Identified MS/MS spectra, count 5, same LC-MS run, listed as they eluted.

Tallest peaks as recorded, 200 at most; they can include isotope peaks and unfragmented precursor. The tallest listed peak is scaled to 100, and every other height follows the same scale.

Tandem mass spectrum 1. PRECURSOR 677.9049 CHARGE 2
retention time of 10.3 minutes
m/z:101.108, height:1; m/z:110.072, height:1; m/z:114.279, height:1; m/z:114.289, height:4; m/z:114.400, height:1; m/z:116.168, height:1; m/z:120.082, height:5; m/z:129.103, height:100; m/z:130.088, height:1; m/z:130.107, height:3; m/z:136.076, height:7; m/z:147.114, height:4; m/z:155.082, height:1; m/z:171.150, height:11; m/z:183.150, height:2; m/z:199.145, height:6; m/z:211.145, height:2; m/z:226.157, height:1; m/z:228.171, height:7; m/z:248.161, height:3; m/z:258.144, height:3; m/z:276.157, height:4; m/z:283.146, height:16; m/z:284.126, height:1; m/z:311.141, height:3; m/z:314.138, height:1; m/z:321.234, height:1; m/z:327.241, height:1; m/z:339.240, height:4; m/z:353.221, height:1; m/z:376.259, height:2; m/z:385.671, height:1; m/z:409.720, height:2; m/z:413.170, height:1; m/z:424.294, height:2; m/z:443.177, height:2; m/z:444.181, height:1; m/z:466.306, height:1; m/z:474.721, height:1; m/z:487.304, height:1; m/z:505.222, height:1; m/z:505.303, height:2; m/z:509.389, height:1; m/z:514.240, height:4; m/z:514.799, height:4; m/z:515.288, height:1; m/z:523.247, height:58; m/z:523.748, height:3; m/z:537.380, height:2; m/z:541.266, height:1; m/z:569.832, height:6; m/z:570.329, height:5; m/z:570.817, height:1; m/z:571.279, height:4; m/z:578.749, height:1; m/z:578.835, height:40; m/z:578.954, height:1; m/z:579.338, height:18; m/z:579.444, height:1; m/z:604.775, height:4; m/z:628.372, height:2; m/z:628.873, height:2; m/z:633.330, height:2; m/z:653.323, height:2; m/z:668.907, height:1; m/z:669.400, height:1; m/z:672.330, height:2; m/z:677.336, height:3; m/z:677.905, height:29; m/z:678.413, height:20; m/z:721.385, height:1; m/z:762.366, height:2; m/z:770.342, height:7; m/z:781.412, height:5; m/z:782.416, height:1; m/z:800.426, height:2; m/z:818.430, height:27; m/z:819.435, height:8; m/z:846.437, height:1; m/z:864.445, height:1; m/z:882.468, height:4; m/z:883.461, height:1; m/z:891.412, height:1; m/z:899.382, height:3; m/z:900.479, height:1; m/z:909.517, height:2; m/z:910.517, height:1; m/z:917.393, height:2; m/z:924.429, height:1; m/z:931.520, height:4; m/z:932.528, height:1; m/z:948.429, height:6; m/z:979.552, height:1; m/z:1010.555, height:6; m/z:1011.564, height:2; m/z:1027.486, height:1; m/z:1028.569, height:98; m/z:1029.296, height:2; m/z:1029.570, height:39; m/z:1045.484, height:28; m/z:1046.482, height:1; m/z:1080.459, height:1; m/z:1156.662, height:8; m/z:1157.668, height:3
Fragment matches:
mz,ion
147.11,y1 +K
248.16,y2 +T
376.26,y3 +K
505.30,y4 +E
721.39,y6 +SE
818.43,y7 +P
409.72,y7 2+
931.52,y8 +L
1028.57,y9 +P
1156.66,y10 +K
578.84,y10 2+
628.37,y11 2+ +V
199.15,b2 +VV
327.24,b3 +K
424.29,b4 +P
537.38,b5 +L
979.55,b9
129.10,y1-H2O
130.09,y1-NH3
800.43,y7-H2O
1010.56,y9-H2O
569.83,y10-H2O 2+
171.15,a2
668.91,prec-H2O 2+
677.91,prec 2+
183.15,internal PL-CO
211.15,internal PL
226.16,internal KP
228.17,internal VK
258.14,internal EK
314.14,internal PSE
339.24,internal KPL
443.18,internal PSEE
571.28,internal PSEEK
101.11,Imm-K
130.11,y1-H2O isotope
444.18,internal PSEE isotope
570.33,y10-H2O 2+ isotope
579.34,y10 2+ isotope
628.87,y11 2+ isotope
819.44,y7 isotope
932.53,y8 isotope
1011.56,y9-H2O isotope
1029.57,y9 isotope
1157.67,y10 isotope
Match: VVKPLPSEEKTK (99%)

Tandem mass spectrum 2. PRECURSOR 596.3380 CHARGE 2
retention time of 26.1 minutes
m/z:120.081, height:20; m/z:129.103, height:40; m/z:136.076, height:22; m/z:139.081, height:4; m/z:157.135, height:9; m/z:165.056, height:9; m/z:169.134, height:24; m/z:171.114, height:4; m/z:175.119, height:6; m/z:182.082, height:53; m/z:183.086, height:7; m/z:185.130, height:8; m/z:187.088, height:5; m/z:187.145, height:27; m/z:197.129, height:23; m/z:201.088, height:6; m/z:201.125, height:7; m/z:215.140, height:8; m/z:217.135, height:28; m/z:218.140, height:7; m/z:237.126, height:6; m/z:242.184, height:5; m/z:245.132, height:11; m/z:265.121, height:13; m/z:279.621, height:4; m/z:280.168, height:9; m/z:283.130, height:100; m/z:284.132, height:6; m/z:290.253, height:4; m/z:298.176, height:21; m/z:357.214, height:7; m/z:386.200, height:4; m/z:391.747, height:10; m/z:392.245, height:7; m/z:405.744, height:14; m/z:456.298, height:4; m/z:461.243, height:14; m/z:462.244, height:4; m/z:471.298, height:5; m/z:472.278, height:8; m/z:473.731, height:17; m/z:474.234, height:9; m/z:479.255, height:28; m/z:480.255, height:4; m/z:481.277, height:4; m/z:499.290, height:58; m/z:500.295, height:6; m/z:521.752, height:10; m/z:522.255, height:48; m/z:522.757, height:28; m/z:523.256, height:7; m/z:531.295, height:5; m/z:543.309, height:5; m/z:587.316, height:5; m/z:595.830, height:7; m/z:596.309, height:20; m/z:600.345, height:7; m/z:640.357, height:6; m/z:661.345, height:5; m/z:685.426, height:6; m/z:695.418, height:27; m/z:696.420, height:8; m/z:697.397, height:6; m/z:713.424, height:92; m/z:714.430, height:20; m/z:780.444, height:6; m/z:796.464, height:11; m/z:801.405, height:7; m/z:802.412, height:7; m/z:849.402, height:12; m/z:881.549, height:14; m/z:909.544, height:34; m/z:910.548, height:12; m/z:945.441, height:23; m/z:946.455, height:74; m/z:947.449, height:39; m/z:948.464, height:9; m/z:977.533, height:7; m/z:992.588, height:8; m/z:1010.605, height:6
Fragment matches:
mz,ion
182.08,y1 +Y
283.13,y2 +T
479.26,y4 +PV
977.53,y9
215.14,b2 +TL
472.28,b4 +KE
543.31,b5 +A
600.35,b6 +G
713.42,b7 +L
357.21,b7 2+
405.74,b8 2+ +P
909.54,b9 +V
1010.61,b10 +T
265.12,y2-H2O
461.24,y4-H2O
197.13,b2-H2O
695.42,b7-H2O
992.59,b10-H2O
187.15,a2
685.43,a7
881.55,a9
171.11,internal GL
201.09,internal EA
201.13,internal VT
280.17,internal PVT-H2O
298.18,internal PVT
136.08,Imm-Y
183.09,y1 isotope
284.13,y2 isotope
462.24,y4-H2O isotope
480.26,y4 isotope
696.42,b7-H2O isotope
714.43,b7 isotope
910.55,b9 isotope
Match: TLKEAGLPVTY (99%)

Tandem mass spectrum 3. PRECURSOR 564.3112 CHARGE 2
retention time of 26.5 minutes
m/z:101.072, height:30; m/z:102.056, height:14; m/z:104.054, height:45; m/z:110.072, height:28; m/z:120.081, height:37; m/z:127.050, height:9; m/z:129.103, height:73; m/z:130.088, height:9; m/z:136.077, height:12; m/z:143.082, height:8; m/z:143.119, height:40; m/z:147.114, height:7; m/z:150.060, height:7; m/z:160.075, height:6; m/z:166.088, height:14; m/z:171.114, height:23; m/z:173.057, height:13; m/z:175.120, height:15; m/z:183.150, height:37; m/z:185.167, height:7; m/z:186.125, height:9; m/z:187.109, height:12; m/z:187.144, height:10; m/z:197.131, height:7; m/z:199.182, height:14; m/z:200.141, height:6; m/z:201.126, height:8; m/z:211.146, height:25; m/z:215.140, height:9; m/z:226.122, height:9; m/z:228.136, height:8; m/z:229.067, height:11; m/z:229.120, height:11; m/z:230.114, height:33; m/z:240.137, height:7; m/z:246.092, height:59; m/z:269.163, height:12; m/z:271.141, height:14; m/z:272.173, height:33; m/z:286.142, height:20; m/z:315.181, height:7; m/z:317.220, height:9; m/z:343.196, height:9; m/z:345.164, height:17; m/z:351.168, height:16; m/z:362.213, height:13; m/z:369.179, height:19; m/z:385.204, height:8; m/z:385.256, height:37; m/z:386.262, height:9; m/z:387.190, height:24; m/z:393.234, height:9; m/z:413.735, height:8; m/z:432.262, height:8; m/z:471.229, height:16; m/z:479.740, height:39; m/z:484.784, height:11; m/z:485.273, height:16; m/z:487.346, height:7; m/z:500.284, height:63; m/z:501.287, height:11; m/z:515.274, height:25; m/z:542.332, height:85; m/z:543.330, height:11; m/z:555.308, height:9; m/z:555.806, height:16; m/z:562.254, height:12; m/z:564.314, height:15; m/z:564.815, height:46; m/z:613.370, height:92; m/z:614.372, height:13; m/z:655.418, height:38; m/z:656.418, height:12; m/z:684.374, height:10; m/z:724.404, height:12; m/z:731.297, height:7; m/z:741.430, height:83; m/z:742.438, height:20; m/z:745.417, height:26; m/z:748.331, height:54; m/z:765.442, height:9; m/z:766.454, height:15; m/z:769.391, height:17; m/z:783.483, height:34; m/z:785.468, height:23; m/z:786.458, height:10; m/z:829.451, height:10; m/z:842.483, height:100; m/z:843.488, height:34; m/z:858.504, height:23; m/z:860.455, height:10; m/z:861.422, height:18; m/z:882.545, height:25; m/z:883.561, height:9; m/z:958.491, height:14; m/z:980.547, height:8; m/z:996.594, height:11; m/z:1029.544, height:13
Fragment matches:
mz,ion
175.12,y1 +R
272.17,y2 +P
385.26,y3 +L
500.28,y4 +D
613.37,y5 +I
741.43,y6 +Q
842.48,y7 +T
173.06,b2 +GD
286.14,b3 +I
387.19,b4 +T
724.40,y6-NH3
362.21,y6-H2O 2+
369.18,b4-H2O
555.31,prec-H2O 2+
101.07,Imm-Q
386.26,y3 isotope
501.29,y4 isotope
614.37,y5 isotope
742.44,y6 isotope
843.49,y7 isotope
Match: GDITQIDLPR (99%)

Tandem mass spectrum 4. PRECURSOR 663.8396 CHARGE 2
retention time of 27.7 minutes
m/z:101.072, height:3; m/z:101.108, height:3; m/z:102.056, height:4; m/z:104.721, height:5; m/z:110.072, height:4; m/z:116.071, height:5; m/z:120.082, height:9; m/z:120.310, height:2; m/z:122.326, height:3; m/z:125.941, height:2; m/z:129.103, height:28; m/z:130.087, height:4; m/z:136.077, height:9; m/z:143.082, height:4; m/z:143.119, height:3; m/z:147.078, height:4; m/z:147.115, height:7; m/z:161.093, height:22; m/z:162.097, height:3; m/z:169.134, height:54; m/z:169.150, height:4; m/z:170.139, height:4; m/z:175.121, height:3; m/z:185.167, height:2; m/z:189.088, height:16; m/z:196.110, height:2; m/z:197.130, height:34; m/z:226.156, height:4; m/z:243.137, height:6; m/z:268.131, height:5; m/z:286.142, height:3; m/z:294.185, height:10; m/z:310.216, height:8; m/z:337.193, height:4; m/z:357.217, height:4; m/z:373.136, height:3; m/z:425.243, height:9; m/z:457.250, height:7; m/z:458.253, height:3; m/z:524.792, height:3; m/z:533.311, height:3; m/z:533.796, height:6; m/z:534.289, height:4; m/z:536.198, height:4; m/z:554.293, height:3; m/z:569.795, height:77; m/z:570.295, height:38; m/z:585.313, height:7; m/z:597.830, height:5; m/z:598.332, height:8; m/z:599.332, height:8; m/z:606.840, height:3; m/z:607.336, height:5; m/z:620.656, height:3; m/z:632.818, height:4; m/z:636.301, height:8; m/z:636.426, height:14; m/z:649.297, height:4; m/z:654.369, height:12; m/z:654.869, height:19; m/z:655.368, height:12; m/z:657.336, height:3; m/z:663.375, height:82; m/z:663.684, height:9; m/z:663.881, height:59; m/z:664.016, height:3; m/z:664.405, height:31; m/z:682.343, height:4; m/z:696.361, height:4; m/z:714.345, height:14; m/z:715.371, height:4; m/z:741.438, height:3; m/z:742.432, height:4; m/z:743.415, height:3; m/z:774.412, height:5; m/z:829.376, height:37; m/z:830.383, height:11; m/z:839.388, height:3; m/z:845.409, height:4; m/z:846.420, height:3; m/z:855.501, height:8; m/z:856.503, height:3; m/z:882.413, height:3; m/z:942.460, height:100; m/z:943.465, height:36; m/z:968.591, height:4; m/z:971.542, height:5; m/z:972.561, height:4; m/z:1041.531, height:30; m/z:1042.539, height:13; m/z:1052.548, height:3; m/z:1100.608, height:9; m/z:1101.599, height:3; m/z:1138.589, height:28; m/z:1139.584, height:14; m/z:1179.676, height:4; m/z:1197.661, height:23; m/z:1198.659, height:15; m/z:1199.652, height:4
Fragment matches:
mz,ion
147.12,y1 +K
294.19,y2 +F
457.25,y3 +Y
585.31,y4 +Q
714.35,y5 +E
829.38,y6 +D
942.46,y7 +L
1041.53,y8 +V
1138.59,y9 +P
569.80,y9 2+
189.09,b2 +TS
286.14,b3 +P
129.10,y1-H2O
130.09,y1-NH3
268.13,b3-H2O
161.09,a2
169.13,internal PV-CO
197.13,internal PV
310.22,internal PVL
373.14,internal DEQ
425.24,internal PVLD
682.34,internal PVLDEQ
101.07,Imm-Q
101.11,Imm-K
102.06,Imm-E
120.08,Imm-F
136.08,Imm-Y
162.10,a2 isotope
170.14,internal PV-CO isotope
458.25,y3 isotope
570.30,y9 2+ isotope
830.38,y6 isotope
943.47,y7 isotope
1042.54,y8 isotope
1139.58,y9 isotope
Match: TSPVLDEQYFK (99%)

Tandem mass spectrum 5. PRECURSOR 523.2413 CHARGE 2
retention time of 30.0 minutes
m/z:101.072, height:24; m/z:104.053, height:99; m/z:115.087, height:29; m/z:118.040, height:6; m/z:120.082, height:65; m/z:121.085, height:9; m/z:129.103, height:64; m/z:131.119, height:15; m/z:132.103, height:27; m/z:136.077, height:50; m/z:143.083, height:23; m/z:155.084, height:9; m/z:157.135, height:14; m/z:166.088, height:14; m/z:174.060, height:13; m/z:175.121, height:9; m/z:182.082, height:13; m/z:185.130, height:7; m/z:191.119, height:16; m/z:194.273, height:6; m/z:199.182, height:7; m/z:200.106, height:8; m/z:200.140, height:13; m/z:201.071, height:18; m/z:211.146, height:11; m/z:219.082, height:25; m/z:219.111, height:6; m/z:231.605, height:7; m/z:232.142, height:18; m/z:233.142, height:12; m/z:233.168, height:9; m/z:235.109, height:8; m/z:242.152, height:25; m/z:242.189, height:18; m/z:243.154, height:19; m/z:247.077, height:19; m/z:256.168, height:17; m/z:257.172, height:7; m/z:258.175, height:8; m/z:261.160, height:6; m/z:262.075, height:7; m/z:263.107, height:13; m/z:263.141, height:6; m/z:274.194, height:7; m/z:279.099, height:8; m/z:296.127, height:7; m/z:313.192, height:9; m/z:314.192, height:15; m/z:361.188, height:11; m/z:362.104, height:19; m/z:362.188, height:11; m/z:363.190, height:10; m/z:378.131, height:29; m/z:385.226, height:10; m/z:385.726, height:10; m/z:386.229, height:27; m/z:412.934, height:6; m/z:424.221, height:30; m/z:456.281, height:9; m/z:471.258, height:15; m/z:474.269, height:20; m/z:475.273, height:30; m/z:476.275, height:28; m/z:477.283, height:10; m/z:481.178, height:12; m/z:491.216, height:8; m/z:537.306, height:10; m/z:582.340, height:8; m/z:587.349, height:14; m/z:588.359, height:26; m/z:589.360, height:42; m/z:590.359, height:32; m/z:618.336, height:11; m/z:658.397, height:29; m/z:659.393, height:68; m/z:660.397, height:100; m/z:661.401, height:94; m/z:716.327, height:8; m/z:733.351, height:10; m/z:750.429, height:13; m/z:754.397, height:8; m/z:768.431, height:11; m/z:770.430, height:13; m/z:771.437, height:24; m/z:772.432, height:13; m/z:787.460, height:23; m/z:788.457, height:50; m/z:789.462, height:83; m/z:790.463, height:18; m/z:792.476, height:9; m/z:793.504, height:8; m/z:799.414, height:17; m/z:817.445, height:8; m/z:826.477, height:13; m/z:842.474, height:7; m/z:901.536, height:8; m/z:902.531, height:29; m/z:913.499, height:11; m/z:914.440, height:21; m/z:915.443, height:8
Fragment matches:
mz,ion
182.08,y1 +Y
296.13,y2 +N
424.22,y3 +K
537.31,y4 +L
799.41,y6 +DF
914.44,y7 +D
247.08,b2 +MD
362.10,b3 +D
279.10,y2-NH3
219.08,a2
378.13,internal DDF
491.22,internal DDFL
104.05,Imm-M
120.08,Imm-F
136.08,Imm-Y
121.09,Imm-F isotope
915.44,y7 isotope
Match: MDDFLKNY (95%)

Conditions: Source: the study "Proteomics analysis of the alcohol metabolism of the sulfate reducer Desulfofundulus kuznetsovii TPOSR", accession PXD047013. The biological source of the sample is Desulfofundulus sp. TPOSR. Recorded for this sample: strain: TPOSR (DSM 110707); genome: GCF_011393055.1; material: cells; treatment: methanol (20 mM) as electron donor; time: mid-exponential phase. enzyme=trypsin. Recorded with HCD fragmentation (instrument: Orbitrap Exploris 480).